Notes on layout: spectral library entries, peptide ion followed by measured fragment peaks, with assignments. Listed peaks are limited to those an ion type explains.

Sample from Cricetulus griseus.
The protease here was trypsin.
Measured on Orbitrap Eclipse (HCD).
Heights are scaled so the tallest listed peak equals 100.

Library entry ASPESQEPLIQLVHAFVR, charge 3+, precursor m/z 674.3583
(159.076 14.1) "b2"
(175.119 13.5) "y1"
(421.257 12.7) "y3"
(476.771 12.7) "y8-NH3++"
(492.290 14.3) "y4"
(541.827 16.5) "y9++"
(542.331 16.8) "y9++ M+1"
(621.674 100.0) "y16+++"
(629.354 42.6) "y5"
(646.893 82.3) "y11++"
(728.424 25.8) "y6"
(765.392 12.7) "b14++"
(818.957 44.6) "y14++"
(841.502 28.5) "y7"
(932.010 23.1) "y16++"
(969.558 31.8) "y8"
(1082.635 25.0) "y9"
(1292.777 28.0) "y11"
Conf.: 90%

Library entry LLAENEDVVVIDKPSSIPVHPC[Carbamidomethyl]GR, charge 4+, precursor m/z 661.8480
(199.180 100.0) "a2"
(227.175 43.2) "b2"
(298.212 9.0) "b3"
(313.646 7.9) "y5++"
(315.130 7.5) "internal AEN"
(359.120 9.3) "internal NED"
(411.703 21.9) "y7++"
(489.222 31.9) "y4"
(603.805 19.5) "y11++"
(626.283 15.8) "y5"
(659.016 10.0) "y18+++"
(667.850 17.4) "y12++"
(702.045 5.7) "y19+++"
(725.365 17.6) "y6"
(740.045 12.7) "y20+++"
(781.910 26.2) "y14++"
(806.750 11.0) "y22+++"
(822.397 60.2) "y7"
(831.442 41.1) "y15++"
(880.967 32.0) "y16++"
(930.512 13.2) "y17++"
(1052.547 11.7) "y19++"
(1109.555 13.7) "y10"
(1206.597 26.8) "y11"
Conf.: 98%

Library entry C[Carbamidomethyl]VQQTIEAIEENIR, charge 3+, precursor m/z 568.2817
(175.118 48.1) "y1"
(288.200 12.5) "y2"
(531.287 24.1) "y4"
(599.253 16.3) "b5-H2O"
(617.267 19.9) "b5"
(660.329 43.2) "y5"
(713.359 100.0) "y12-H2O++"
(763.395 32.8) "y13-NH3++"
(773.412 25.7) "y6"
(844.443 20.8) "y7"
(973.494 23.7) "y8"
Conf.: 99%